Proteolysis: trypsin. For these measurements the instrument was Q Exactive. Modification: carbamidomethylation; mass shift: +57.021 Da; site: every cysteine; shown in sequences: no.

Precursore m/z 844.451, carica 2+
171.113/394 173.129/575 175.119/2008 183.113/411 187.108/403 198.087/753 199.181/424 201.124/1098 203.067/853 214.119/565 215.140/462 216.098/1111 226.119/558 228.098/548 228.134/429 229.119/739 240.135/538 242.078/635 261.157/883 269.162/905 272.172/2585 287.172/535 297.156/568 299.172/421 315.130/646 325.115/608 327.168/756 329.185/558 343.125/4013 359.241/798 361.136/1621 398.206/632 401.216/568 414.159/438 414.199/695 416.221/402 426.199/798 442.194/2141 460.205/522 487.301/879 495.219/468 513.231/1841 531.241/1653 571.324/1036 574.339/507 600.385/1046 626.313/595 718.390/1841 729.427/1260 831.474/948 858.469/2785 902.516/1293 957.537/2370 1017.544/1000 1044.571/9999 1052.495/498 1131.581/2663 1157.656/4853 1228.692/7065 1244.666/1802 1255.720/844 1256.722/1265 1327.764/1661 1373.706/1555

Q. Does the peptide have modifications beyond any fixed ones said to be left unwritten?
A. No reportable modification.

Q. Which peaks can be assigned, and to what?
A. 175.119 = y(1), 272.172 = y(2), 401.216 = y(3), 571.324 = y(5), 718.390 = y(6), 831.474 = y(7), 902.516 = y(8), 1017.544 = y(9), 1131.581 = y(10), 1244.666 = y(11), 1373.706 = y(12), 216.098 = b(3), 198.087 = b(3)-H2O, 297.156 = b(4)-H2O, 426.199 = b(5)-H2O, 414.199 = int. LNDA

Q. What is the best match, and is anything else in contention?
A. {"AGSVELNDAIFGLEPR": "probable, 90%"}

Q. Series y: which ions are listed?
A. y1, y2, y3, y5, y6, y7, y8, y9, y10, y11 and y12.

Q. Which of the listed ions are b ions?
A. b3.

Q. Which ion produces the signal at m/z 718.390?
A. m/z 718.390 represents y(6), namely the last 6 residues (FGLEPR), charge 1+.

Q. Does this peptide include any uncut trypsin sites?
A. It has none.